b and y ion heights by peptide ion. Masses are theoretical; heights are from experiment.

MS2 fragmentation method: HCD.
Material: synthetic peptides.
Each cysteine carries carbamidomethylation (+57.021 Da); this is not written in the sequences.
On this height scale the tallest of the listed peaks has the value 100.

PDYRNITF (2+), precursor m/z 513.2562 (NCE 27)
166.09;80 = y1,
213.09;26 = b2,
267.13;72 = y2,
323.65;17 = b5++,
376.15;3 = b3,
380.19;80 = b6++,
430.72;100 = b7++,
532.25;5 = b4,
646.29;24 = b5,
650.36;8 = y5,
759.38;90 = b6,
813.43;48 = y6,
860.43;52 = b7,
928.45;74 = y7

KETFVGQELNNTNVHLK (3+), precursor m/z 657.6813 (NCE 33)
147.11;27 = y1,
258.14;29 = b2,
260.20;29 = y2,
303.17;4 = b5++,
331.68;6 = b6++,
356.21;5 = y6++,
359.19;11 = b3,
395.71;6 = b7++,
397.26;65 = y3,
413.23;9 = y7++,
460.23;18 = b8++,
470.25;15 = y8++,
496.32;20 = y4,
506.26;28 = b4,
526.80;10 = y9++,
573.79;4 = b10++,
591.32;4 = y10++,
605.33;87 = b5,
610.37;38 = y5,
630.81;2 = b11++,
662.35;35 = b6,
683.86;8 = y12++,
711.41;52 = y6,
733.39;4 = y13++,
787.89;2 = b14++,
790.41;55 = b7,
825.46;58 = y7,
856.42;6 = b15++,
857.45;5 = y15++,
919.45;98 = b8,
939.50;100 = y8,
1032.54;18 = b9,
1052.58;26 = y9,
1146.58;10 = b10,
1181.63;12 = y10,
1366.71;4 = y12,
1574.78;2 = b14

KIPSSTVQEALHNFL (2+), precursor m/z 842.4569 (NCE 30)
132.10;7 = y1,
242.19;36 = b2,
393.21;5 = y3,
530.27;36 = y4,
643.36;11 = y5,
646.35;11 = b12++,
703.38;18 = b13++,
714.39;14 = y6,
721.87;100 = y13++,
776.91;18 = b14++,
778.41;11 = y14++,
971.49;12 = y8,
1041.56;5 = b10,
1070.56;5 = y9,
1154.64;9 = b11,
1171.61;5 = y10,
1258.64;7 = y11,
1345.67;7 = y12,
1442.73;30 = y13

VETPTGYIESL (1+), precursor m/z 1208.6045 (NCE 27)
330.17;11 = b3,
348.18;5 = y3,
528.27;7 = b5,
585.29;7 = b6,
748.35;60 = b7,
861.44;58 = b8,
879.45;100 = y8,
980.49;43 = y9,
990.48;29 = b9,
1077.51;15 = b10

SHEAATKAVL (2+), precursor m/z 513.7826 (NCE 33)
132.10;5 = y1,
225.10;100 = b2,
231.17;14 = y2,
354.14;33 = b3,
363.18;5 = b7++,
398.70;34 = b8++,
425.18;13 = b4,
430.30;6 = y4,
448.24;18 = b9++,
470.27;10 = y9++,
496.22;18 = b5,
531.35;4 = y5,
597.26;19 = b6,
602.39;4 = y6,
673.42;8 = y7,
725.36;12 = b7,
796.39;14 = b8,
802.47;13 = y8,
895.46;3 = b9

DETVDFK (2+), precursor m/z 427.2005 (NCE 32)
147.11;30 = y1,
245.08;39 = b2,
294.18;100 = y2,
346.12;6 = b3,
409.21;51 = y3,
508.28;23 = y4,
609.32;70 = y5,
738.37;2 = y6

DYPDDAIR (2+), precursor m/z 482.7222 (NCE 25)
175.12;1 = y1,
279.10;7 = b2,
343.68;100 = y6++,
359.24;2 = y3,
425.21;1 = y7++,
474.27;7 = y4,
589.29;11 = y5,
686.35;65 = y6